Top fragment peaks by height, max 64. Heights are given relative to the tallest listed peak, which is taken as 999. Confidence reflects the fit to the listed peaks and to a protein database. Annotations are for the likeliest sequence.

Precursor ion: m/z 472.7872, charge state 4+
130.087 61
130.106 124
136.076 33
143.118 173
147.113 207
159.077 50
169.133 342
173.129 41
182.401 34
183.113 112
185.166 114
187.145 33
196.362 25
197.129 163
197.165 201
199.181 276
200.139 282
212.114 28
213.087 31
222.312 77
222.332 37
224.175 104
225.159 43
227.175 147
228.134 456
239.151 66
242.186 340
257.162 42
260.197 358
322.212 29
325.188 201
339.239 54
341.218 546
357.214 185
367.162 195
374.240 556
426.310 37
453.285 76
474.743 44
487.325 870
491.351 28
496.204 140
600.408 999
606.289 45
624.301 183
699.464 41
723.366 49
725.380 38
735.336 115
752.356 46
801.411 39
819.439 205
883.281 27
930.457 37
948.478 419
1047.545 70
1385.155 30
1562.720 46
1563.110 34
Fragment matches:
600.408  y5
487.325  y4
374.240  y3
341.218  int LIN
228.134  int VQ
260.197  y2
169.133  int PV-CO
242.186  b2
200.139  int VQ-CO
199.181  int LI-CO
147.113  y1
325.188  int PVQ
367.162  int PGPD
357.214  y3-NH3
197.129  int PV
227.175  int LI
496.204  int PGPDE
224.175  b2-H2O
453.285  int PVQK
130.087  y1-NH3
339.239  b3
225.159  b2-NH3
257.162  int QK
213.087  int PD
322.212  b3-NH3
Leading candidate: KIPVQKPGPDEVLINIK (near certain, 99%)
Modifications: none
Formula: C87H150N22O24
Precursor error: +0.2 ppm
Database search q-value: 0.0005
Species: Verticillium dahliae
Precursor neutral mass: 1887.120 Da
Stretches of unproven order: K1-I2, V4-V12

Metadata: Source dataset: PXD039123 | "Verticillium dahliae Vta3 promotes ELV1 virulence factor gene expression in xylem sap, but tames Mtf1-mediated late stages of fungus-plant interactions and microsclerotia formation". The specimen is from Verticillium dahliae JR2. Sample conditions: strain: JR2; material: mycelium; medium: potato dextrose medium; time: 5 days growth; extract: GFP-Trap pull-down eluate. Enzyme used for proteolysis: trypsin. Run on Q Exactive HF. These are deconvoluted peaks, so an ion of higher charge, the precursor included, can appear at its 1+ m/z.